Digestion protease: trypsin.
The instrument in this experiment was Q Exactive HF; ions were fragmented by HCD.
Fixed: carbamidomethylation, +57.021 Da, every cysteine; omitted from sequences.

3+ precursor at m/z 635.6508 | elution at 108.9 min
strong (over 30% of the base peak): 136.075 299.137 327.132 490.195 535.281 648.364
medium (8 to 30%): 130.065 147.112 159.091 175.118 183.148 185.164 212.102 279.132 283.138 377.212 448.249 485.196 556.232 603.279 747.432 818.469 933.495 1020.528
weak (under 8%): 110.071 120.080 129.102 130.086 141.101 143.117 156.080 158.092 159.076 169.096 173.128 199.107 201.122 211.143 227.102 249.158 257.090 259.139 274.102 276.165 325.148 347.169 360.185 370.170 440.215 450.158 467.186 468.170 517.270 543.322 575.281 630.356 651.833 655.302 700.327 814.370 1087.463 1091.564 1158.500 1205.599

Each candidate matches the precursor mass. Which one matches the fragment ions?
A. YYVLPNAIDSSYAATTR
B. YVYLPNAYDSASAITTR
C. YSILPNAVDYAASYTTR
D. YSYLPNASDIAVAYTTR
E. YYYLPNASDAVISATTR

E, i.e. YYYLPNASDAVISATTR.

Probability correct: 0.99
Fragment annotation: 136.075 imm Y, 158.092 y1-NH3, 159.076 int(AS), 173.128 int(IS-CO), 175.118 y1, 183.148 int(LP-CO), 201.122 int(IS), 211.143 int(LP), 212.102 int(PN), 259.139 y2-NH3, 274.102 int(ASD), 276.165 y2, 283.138 int(PNA), 299.137 a2, 327.132 b2, 360.185 y3-NH3, 370.170 int(PNAS), 377.212 y3, 440.215 int(YYL), 448.249 y4, 485.196 int(PNASD), 490.195 b3, 517.270 y5-H2O, 535.281 y5, 556.232 int(PNASDA), 575.281 a4, 603.279 b4, 630.356 y6-H2O, 648.364 y6, 651.833 y13++, 700.327 b5, 747.432 y7, 814.370 b6, 818.469 y8, 933.495 y9, 1020.528 y10, 1087.463 b9, 1091.564 y11, 1158.500 b10, 1205.599 y12